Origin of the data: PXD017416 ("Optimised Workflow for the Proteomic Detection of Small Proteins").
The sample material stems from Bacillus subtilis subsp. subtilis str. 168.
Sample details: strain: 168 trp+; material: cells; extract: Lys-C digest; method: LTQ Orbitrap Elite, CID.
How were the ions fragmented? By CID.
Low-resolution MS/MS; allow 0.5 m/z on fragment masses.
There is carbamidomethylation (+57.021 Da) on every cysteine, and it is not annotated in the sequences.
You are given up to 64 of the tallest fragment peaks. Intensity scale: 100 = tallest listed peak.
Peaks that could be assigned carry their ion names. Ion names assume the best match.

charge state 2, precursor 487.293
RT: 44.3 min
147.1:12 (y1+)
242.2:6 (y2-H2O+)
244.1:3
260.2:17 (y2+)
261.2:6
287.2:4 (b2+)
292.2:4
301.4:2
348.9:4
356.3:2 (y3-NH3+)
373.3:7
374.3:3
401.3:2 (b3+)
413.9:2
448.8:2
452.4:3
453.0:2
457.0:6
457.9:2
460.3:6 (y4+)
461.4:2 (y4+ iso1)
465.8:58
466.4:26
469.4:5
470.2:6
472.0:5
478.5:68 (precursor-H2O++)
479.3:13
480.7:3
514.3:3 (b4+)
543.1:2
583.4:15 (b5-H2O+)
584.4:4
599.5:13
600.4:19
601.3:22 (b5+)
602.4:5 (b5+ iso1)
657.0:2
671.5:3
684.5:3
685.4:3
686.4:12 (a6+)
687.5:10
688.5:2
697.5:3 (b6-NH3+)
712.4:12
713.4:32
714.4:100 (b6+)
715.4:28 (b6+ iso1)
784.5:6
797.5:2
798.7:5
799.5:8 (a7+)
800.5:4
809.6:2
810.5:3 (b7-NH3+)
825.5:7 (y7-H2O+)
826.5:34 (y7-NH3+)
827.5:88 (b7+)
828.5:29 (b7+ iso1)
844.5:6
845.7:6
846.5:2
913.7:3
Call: [+43.0058]-SRNLSIIK
Probability: 0.80
Observed mass: 972.571 Da